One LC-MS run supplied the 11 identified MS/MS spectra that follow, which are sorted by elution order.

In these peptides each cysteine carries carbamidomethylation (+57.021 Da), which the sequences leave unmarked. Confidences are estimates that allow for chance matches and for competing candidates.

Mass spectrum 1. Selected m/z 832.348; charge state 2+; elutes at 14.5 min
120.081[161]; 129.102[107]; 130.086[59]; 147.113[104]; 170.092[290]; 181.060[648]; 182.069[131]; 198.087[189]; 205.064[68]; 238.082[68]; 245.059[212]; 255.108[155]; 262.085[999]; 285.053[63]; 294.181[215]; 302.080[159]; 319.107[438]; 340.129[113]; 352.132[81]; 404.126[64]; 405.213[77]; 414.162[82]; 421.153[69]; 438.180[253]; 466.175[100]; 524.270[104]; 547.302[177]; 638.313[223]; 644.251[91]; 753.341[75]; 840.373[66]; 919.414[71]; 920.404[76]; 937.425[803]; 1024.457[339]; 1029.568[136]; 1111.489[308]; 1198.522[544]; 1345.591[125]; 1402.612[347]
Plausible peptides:
- NM(+15.99)GFSSSPSDNTEFK (99%)
Matched intensity: 79%
Protein: Pyruvate flavodoxin/ferredoxin oxidoreductase domain protein (Cthe_2796, A3DJ66)
Organism: Acetivibrio thermocellus
Explained peaks:
imm F	120.08
y1-H2O+	129.10
y1-NH3+	130.09
y1+	147.11
b2-CH4SO+	198.09
int. M(+15.99)G	205.06
b2-NH3+	245.06
b3-CH4SO+	255.11
b2+	262.09
y2+	294.18
b3-NH3+	302.08
b3+	319.11
int. M(+15.99)GF	352.13
y3-H2O+	405.21
int. PSDN	414.16
a4+	438.18
b4+	466.18
y4+	524.27
y5+	638.31
int. PSDNTE	644.25
y6+	753.34
y7+	840.37
y8-H2O+	919.41
y8-NH3+	920.40
y8+	937.43
y9+	1024.46
y10+	1111.49
y11+	1198.52
y12+	1345.59
y13+	1402.61

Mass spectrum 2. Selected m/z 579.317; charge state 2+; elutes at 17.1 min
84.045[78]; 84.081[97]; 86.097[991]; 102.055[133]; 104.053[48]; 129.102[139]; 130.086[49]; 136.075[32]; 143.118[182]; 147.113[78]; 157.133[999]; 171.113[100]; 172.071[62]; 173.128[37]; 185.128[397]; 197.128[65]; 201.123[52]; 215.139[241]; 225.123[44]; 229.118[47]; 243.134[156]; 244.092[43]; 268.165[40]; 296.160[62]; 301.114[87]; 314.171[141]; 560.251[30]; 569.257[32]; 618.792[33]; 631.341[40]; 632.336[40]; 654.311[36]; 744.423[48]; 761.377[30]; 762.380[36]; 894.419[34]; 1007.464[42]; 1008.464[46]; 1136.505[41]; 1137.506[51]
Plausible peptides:
- NGEILAVGDAAK (90%)
Matched intensity: 38%
Protein: Cell shape-determining protein MreB (mreB, A3DBK0)
Organism: Acetivibrio thermocellus
Explained peaks:
imm E-H2O	84.05
imm K-NH3	84.08
imm L/I	86.10
imm E	102.06
y1-H2O+	129.10
y1-NH3+	130.09
y1+	147.11
b2+	172.07
y2-NH3+	201.12
int. GDA	244.09
b3+	301.11
y7+	631.34
y8+	744.42

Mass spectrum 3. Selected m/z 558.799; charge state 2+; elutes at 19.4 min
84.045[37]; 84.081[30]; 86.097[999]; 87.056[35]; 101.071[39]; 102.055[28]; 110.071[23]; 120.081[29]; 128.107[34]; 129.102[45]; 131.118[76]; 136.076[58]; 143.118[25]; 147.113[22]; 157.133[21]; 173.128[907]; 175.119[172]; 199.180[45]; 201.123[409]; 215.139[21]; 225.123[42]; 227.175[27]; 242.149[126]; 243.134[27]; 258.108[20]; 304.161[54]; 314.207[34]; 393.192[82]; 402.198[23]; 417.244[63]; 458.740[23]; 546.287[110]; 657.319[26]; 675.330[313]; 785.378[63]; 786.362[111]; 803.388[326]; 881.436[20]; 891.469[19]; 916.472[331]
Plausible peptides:
- SIIQEEIER (99%)
Matched intensity: 91%
Protein: Zinc protease, putative (COPRO5265_0537, B5Y7Z9)
Organism: Coprothermobacter proteolyticus
Explained peaks:
imm E-H2O	84.05
imm L/I	86.10
imm Q	101.07
imm E	102.06
a2+	173.13
y1+	175.12
int. II-CO	199.18
b2+	201.12
int. EI-CO	215.14
int. EI-H2O	225.12
int. II	227.18
int. IQ	242.15
int. EI	243.13
int. QE	258.11
y2+	304.16
b3+	314.21
y6-H2O++	393.19
y6++	402.20
y3+	417.24
y7++	458.74
y4+	546.29
y5-H2O+	657.32
y5+	675.33
y6-H2O+	785.38
y6-NH3+	786.36
y6+	803.39
y7+	916.47

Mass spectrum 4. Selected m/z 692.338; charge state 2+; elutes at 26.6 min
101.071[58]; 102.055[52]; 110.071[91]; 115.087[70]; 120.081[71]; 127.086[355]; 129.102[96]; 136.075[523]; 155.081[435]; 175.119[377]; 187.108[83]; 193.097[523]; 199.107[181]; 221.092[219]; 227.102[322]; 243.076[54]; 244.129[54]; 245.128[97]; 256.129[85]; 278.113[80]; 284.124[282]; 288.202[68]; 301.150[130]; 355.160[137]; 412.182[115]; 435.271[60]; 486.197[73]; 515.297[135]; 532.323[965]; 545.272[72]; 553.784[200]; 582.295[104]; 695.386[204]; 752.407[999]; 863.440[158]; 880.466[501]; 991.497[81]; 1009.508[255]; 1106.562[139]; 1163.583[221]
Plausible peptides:
- GYGPEQGYPFLR (99%)
Matched intensity: 92%
Protein: LL-diaminopimelate aminotransferase (dapL, O26158)
Organism: Methanothermobacter thermautotrophicus
Explained peaks:
imm Q	101.07
imm E	102.06
imm F	120.08
int. GP-CO	127.09
imm Y	136.08
int. GP	155.08
y1+	175.12
a2+	193.10
int. PE-CO	199.11
b2+	221.09
int. PE	227.10
int. PF	245.13
b3+	278.11
int. GPE	284.12
y2+	288.20
int. PEQ	355.16
int. GPEQ	412.18
y3+	435.27
b5-H2O+	486.20
y4-NH3+	515.30
y4+	532.32
y9-NH3++	545.27
y9++	553.78
y10++	582.30
y5+	695.39
y6+	752.41
y7-NH3+	863.44
y7+	880.47
y8-H2O+	991.50
y8+	1009.51
y9+	1106.56
y10+	1163.58

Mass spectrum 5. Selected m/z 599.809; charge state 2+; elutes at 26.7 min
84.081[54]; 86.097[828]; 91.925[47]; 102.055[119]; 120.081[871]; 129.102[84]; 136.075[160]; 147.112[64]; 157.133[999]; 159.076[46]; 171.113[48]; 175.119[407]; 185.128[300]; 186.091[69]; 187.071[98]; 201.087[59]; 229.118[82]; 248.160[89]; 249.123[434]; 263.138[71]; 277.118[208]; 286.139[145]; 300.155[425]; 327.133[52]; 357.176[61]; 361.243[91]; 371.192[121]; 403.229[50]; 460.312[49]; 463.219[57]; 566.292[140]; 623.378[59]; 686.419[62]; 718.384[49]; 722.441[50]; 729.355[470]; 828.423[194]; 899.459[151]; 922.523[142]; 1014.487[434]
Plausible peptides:
- AIDAVYYLDR (99%)
Matched intensity: 66%
Protein: Amidohydrolase (Cthe_1777, A3DGB9)
Organism: Acetivibrio thermocellus
Explained peaks:
imm L/I	86.10
imm Y	136.08
a2+	157.13
int. DA-CO	159.08
int. AV	171.11
y1+	175.12
b2+	185.13
int. DA	187.07
int. ID	229.12
int. VY	263.14
int. DAV	286.14
b3+	300.16
int. YY	327.13
b4+	371.19
y3+	403.23
y4+	566.29
y5+	729.36
y6+	828.42
y7+	899.46
y8+	1014.49
Likely co-fragmented peptide: FEAEVYVLTK, 2+, precursor 599.82. Ions: y1+ 147.11, y2+ 248.16, b2+ 277.12, y3+ 361.24, y4+ 460.31, y5+ 623.38, y6+ 722.44, y8+ 922.52

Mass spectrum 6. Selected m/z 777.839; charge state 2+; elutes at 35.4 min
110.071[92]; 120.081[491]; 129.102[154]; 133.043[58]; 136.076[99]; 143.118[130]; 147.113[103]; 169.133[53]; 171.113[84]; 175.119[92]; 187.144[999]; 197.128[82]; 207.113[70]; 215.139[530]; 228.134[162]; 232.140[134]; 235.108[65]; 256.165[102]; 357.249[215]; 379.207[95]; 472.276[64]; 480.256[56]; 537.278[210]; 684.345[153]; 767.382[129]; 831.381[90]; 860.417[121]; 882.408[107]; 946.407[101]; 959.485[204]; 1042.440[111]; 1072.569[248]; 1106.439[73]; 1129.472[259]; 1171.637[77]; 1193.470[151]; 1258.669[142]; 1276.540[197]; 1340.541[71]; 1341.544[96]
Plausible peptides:
- TLFSCDM(+15.99)FGTFGR (99%)
Matched intensity: 68%
Protein: Beta-lactamase domain protein (Cthe_1485, A3DFI5)
Organism: Acetivibrio thermocellus
Explained peaks:
imm F	120.08
imm C(cam)	133.04
y1+	175.12
a2+	187.14
b2-H2O+	197.13
int. FS-CO	207.11
b2+	215.14
y2+	232.14
int. FS	235.11
y3+	379.21
y4+	480.26
y5+	537.28
y6+	684.35
y7-CH4SO+	767.38
y7+	831.38
y8-CH4SO+	882.41
y8+	946.41
y9-CH4SO+	1042.44
y9+	1106.44
y10-CH4SO+	1129.47
y10+	1193.47
y11-CH4SO+	1276.54
y11+	1340.54
y11+ iso1	1341.54

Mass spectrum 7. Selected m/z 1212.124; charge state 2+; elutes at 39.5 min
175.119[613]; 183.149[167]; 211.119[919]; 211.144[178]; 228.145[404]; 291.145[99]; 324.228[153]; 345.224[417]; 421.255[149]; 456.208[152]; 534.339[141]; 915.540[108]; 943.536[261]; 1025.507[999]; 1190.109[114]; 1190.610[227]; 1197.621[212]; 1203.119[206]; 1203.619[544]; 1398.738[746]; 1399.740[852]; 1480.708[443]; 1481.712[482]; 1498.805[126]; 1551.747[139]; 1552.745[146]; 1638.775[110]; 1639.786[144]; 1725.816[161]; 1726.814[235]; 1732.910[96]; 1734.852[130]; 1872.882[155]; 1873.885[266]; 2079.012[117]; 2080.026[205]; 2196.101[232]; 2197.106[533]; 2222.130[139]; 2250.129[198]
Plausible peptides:
- ARPLLFSSAPTAADVYASMEAVR (90%)
Matched intensity: 89%
Protein: 8-amino-7-oxononanoate synthase (COPRO5265_1289, B5Y9Z4)
Organism: Coprothermobacter proteolyticus
Explained peaks:
y1+	175.12
int. PL-CO	183.15
b2-NH3+	211.12
int. PL	211.14
b2+	228.15
int. PLL	324.23
y3+	345.22
b4-NH3+	421.26
int. PTAAD	456.21
b5-NH3+	534.34
a9+	915.54
b9+	943.54
y9+	1025.51
p-H2O++	1203.12
p-NH3++	1203.62
b14+	1398.74
b14+ iso1	1399.74
y14+	1480.71
y14+ iso1	1481.71
y15+	1551.75
y15+ iso1	1552.75
y16+	1638.78
y16+ iso1	1639.79
y17+	1725.82
y17+ iso1	1726.81
y18+	1872.88
y18+ iso1	1873.89
b20+	2079.01
b20+ iso1	2080.03
y21+	2196.10
y21+ iso1	2197.11

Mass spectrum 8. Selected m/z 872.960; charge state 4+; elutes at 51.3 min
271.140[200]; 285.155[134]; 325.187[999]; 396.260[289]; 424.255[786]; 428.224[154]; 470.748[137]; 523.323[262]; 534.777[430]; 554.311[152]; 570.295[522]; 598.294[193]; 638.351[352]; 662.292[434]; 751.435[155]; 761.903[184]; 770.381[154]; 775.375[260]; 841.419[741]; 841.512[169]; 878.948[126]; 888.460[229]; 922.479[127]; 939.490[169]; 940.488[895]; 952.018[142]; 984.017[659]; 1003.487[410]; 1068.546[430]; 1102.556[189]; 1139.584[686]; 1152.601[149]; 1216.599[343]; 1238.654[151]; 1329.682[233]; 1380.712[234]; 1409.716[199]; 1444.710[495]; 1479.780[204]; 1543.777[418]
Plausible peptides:
- GVIFHTDAVQAVGNIPINVVDLNVDLLSM(+15.99)SGHK (99%)
Matched intensity: 95%
Protein: Cysteine desulfurase IscS (iscS, A3DDC6)
Organism: Acetivibrio thermocellus
Explained peaks:
int. VGN	271.14
int. GNI	285.16
int. NIP	325.19
int. PINV	424.26
y4+	428.22
b9++	470.75
int. PINVV	523.32
b10++	534.78
b5+	554.31
b11++	570.30
y6-CH4SO+	598.29
int. PINVVD	638.35
y6+	662.29
b15++	761.90
b7+	770.38
y7+	775.38
b8+	841.42
y16++	878.95
y8+	888.46
b9-H2O+	922.48
y9-CH4SO+	939.49
b9+	940.49
y18-CH4SO++	952.02
y18++	984.02
y9+	1003.49
b10+	1068.55
y10+	1102.56
b11+	1139.58
y11-CH4SO+	1152.60
y11+	1216.60
b12+	1238.65
y12+	1329.68
y13-CH4SO+	1380.71
b14+	1409.72
y13+	1444.71
y14-CH4SO+	1479.78
y14+	1543.78

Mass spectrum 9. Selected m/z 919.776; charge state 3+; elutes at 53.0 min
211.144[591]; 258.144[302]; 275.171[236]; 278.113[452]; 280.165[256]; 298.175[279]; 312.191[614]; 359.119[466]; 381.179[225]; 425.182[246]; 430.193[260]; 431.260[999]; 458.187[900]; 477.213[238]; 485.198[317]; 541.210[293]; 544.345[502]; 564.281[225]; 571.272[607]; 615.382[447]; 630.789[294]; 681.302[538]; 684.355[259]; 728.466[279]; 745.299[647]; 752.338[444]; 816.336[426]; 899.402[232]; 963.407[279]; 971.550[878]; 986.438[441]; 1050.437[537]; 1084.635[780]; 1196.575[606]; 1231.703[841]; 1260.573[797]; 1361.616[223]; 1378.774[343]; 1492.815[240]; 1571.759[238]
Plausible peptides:
- GDADVIITGGSEAPITPLSFAGFCSM(+15.99)K (99%)
Matched intensity: 57%
Protein: 3-oxoacyl-[acyl-carrier-protein] synthase 2 (Cthe_0932, A3DDY7)
Organism: Acetivibrio thermocellus
Explained peaks:
int. PLS-H2O	280.17
int. PLS	298.18
int. PIT	312.19
b4+	359.12
y3+	381.18
a5+	430.19
b5+	458.19
y4-CH4SO+	477.21
y4+	541.21
b6+	571.27
y11++	630.79
y6-CH4SO+	681.30
b7+	684.36
y6+	745.30
y7-CH4SO+	752.34
y7+	816.34
y8-CH4SO+	899.40
y8+	963.41
y9-CH4SO+	986.44
y9+	1050.44
y11-CH4SO+	1196.58
y11+	1260.57
y12+	1361.62
y14+	1571.76

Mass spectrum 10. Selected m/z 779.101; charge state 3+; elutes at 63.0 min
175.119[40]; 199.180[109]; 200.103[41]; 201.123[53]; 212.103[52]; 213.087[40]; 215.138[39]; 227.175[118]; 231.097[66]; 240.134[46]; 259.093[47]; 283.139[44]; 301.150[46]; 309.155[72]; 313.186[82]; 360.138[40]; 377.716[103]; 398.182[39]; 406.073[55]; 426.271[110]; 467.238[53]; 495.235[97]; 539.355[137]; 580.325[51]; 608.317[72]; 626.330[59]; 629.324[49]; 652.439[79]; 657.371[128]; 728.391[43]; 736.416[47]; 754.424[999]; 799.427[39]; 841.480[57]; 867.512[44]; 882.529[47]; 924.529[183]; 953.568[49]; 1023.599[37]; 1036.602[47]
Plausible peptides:
- ILAQIITEATEEVGIPPNWIK (99%)
Matched intensity: 81%
Protein: Gamma-glutamyl phosphate reductase (proA, A3DC22)
Organism: Acetivibrio thermocellus
Explained peaks:
a2+	199.18
int. AQ	200.10
int. PN	212.10
int. TE-H2O	213.09
int. IT	215.14
b2+	227.18
int. TE	231.10
int. EE	259.09
int. PPN	309.16
int. LAQ	313.19
int. TEE	360.14
y6++	377.72
int. PNW	398.18
b4+	426.27
int. PPNW	495.24
b5+	539.36
int. PPNWI	608.32
b6+	652.44
y5+	657.37
y6+	754.42
y7+	867.51
b8+	882.53
y8+	924.53
b9+	953.57
y9+	1023.60
b10-H2O+	1036.60

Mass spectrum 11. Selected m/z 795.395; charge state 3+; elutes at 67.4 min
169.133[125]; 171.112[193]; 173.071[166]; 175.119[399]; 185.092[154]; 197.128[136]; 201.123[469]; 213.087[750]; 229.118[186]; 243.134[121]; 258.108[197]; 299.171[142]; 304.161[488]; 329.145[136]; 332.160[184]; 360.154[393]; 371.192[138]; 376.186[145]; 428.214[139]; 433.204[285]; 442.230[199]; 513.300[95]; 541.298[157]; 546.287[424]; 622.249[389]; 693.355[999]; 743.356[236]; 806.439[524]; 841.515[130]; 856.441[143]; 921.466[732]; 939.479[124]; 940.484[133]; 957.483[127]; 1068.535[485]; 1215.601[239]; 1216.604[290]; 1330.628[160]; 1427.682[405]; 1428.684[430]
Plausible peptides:
- VAQELSDITPDFFDIFIEER (99%)
Matched intensity: 93%
Protein: TldD protein (tldD, B5Y9Y2)
Organism: Coprothermobacter proteolyticus
Explained peaks:
b2+	171.11
y1+	175.12
int. PD-CO	185.09
int. LS	201.12
int. PD	213.09
int. DI	229.12
int. EL	243.13
int. QE	258.11
b3+	299.17
y2+	304.16
int. AQE	329.15
int. PDF	360.15
int. QEL	371.19
int. FDI	376.19
b4+	428.21
y3+	433.20
int. AQEL	442.23
a5+	513.30
b5+	541.30
y4+	546.29
int. PDFFD	622.25
y5+	693.36
b7+	743.36
y6+	806.44
b8+	856.44
y7+	921.47
b9-H2O+	939.48
b9-H2O+ iso1	940.48
b9+	957.48
y8+	1068.54
y9+	1215.60
y9+ iso1	1216.60
y10+	1330.63
y11+	1427.68
y11+ iso1	1428.68

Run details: Recorded for this sample: organism: SEM1b microbial consortium (Ruminiclostridium thermocellum, Coprothermobacter proteolyticus, Methanothermobacter thermautotrophicus and others); material: cells from culture; medium: spruce cellulose medium; time: 13 h. The protein sample was treated with trypsin for digestion. Instrument used: Q Exactive. Fragmentation used: HCD.